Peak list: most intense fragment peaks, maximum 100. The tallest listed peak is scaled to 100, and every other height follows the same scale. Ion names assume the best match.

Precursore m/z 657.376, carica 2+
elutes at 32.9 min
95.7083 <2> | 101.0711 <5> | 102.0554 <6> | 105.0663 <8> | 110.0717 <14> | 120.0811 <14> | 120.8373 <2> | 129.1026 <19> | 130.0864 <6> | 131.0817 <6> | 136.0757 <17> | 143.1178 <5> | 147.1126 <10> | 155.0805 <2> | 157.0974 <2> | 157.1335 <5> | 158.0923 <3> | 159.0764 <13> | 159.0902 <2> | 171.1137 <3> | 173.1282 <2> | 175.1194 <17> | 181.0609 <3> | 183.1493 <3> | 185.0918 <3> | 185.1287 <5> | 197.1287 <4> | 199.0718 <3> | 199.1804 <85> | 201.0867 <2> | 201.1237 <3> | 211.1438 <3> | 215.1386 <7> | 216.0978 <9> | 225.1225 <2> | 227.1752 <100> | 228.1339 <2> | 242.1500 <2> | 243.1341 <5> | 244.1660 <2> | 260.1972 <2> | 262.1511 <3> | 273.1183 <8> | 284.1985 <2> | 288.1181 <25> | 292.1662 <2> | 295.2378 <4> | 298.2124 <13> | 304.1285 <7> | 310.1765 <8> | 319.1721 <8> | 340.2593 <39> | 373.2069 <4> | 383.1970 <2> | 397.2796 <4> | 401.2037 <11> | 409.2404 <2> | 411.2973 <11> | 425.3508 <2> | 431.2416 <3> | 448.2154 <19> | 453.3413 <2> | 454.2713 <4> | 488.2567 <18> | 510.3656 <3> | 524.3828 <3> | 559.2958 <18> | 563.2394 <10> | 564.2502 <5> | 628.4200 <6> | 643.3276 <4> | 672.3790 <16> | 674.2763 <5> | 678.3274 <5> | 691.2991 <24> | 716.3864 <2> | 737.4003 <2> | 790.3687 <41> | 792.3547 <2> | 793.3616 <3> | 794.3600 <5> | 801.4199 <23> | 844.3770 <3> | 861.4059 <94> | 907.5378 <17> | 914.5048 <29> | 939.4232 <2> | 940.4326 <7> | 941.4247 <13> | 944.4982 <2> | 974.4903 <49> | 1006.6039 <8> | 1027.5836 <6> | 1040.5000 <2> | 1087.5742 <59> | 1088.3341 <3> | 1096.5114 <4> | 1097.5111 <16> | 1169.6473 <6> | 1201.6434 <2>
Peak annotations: y1+ +R at 175.1194 | y2+ +S at 262.1511 | y3+ +G at 319.1721 | y4+ +E at 448.2154 | y5+ +D at 563.2394 | y6+ +Q at 691.2991 | y7+ +V at 790.3687 | y8+ +A at 861.4059 | y9+ +I at 974.4903 | y10+ +L at 1087.5742 | b2+ +II at 227.1752 | b3+ +L at 340.2593 | b4+ +I at 453.3413 | b5+ +A at 524.3828 | y1-NH3+ at 158.0923 | y6-NH3+ at 674.2763 | y8-NH3+ at 844.3770 | a2+ at 199.1804 | a4+ at 425.3508 | internal AV-CO at 143.1178 | internal IA-CO at 157.1335 | internal AV at 171.1137 | internal IA at 185.1287 | internal VQ at 228.1339 | internal IAV at 284.1985 | internal LIA at 298.2124 | internal LIAV at 397.2796 | internal ILIA at 411.2973 | Imm-Q at 101.0711 | Imm-E at 102.0554
Top hit: IILIAVQDEGSR
How sure: secure, 99%
Modifications: none | Formula: C57H100N16O19 | Theoretical neutral mass: 1312.7351 Da | Intensity explained: 57% | Cleavages seen: 10 of 11 | Measured neutral mass: 1312.737 Da | Stretches of unproven order: none

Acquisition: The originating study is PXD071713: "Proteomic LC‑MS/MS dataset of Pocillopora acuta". Organism of origin: Pocillopora acuta. Sample conditions: material: whole larvae (pool of 10); time: stage 4 settler. For digestion, trypsin was used. The measurements used Q Exactive HF as the mass spectrometer and HCD for fragmentation.